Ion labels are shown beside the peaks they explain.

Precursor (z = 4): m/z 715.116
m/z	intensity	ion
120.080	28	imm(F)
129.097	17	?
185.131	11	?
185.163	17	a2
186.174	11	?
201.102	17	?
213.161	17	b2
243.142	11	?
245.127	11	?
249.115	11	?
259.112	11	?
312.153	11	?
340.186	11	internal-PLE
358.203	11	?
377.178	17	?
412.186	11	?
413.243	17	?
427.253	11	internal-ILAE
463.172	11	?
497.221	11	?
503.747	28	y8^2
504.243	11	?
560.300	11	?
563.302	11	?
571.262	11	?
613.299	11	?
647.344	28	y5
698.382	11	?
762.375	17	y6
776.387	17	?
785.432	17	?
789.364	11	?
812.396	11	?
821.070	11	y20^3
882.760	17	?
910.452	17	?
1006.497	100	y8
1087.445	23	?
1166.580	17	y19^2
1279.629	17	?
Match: VILAEFDYNAKPLETFPFDQSKER
Confidence: strong, 90%
Cleavages seen: 6 of 23; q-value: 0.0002; Order taken from the database: V1-I2, L3-A4, F6-F16, P17-F18, Q20-R24

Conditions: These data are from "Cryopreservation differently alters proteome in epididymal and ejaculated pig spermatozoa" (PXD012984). Species of origin: Sus scrofa domesticus. Sample details: material: spermatozoa. The digest was prepared with trypsin. Measured on TripleTOF 5600.